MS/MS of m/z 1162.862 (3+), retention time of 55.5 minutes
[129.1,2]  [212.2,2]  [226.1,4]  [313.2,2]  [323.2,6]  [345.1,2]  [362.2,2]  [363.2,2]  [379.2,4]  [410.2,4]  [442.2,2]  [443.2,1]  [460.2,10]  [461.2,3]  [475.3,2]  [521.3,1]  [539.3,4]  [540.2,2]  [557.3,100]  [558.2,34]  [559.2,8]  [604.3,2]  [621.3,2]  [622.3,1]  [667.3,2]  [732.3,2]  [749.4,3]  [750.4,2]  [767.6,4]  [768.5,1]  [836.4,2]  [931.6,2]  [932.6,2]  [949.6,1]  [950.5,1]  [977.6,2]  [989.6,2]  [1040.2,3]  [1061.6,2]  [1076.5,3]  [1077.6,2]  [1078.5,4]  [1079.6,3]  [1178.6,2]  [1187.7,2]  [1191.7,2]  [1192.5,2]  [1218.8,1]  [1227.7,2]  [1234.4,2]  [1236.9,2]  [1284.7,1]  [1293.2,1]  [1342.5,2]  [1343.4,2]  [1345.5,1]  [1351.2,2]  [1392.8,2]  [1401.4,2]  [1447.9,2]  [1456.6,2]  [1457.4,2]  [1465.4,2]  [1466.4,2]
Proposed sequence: QLHIEGASLELSDDDTESKTSDVNDTQPPQSE with an M+1 precursor (highly likely)
Modifications: none; Molecular formula: C142H225N39O63; Intensity explained: 62%; From protein: Myosin-10 (Myh10, Q61879); Species: Mus musculus; Observed mass: 3485.564 Da (M+1 peak)
What each peak is: 379.2 is b3 | 460.2 is y4 | 461.2 is y4 iso1 | 539.3 is y5-H2O | 557.3 is y5 | 558.2 is y5 iso1 | 604.3 is b5-NH3 | 749.4 is b7 | 750.4 is b7 iso1 | 1061.6 is b10-NH3 | 1078.5 is b10 | 1079.6 is b10 iso1 | 1191.7 is b11 | 1192.5 is b11 iso1

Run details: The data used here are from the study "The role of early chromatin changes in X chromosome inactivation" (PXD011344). The biological source of the sample is Mus musculus. Protease: trypsin. MS/MS on Orbitrap Fusion, fragmentation by HCD. Fragment masses are of low resolution, good to about 0.5 m/z.